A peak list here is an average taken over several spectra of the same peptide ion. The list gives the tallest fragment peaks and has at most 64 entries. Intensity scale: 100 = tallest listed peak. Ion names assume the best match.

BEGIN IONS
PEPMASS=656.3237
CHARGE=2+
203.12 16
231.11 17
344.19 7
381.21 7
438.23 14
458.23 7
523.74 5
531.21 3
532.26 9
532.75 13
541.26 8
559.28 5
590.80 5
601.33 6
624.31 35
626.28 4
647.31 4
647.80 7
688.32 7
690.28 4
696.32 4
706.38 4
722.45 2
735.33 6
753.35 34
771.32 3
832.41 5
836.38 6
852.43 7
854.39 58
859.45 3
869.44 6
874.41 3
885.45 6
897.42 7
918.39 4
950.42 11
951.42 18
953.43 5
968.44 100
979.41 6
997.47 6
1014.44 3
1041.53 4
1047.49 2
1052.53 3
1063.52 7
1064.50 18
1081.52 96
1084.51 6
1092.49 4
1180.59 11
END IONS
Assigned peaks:
* 203.12 = a2
* 231.11 = b2
* 344.19 = b3
* 381.21 = y3
* 438.23 = y4
* 458.23 = b4
* 531.21 = int NTEW
* 532.26 = y9-H2O(2+)
* 532.75 = y9-NH3(2+)
* 541.26 = y9(2+)
* 559.28 = b5
* 590.80 = y10(2+)
* 624.31 = y5
* 647.31 = parent-H2O(2+)
* 647.80 = parent-NH3(2+)
* 688.32 = b6
* 735.33 = y6-H2O
* 753.35 = y6
* 836.38 = y7-H2O
* 854.39 = y7
* 874.41 = b7
* 950.42 = y8-H2O
* 951.42 = y8-NH3
* 968.44 = y8
* 1063.52 = y9-H2O
* 1064.50 = y9-NH3
* 1081.52 = y9
* 1180.59 = y10
Peptide call: MVINTEWGSFK (99%)
Mods: none
Molecular formula: C60H90N14O17S
Calculated mass: 1310.6329 Da
Bonds covered: 8 of 10
Order not fixed by the main ion series: S9-K11

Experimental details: The sample is from Zea mays. For these spectra the fragmentation method was CID.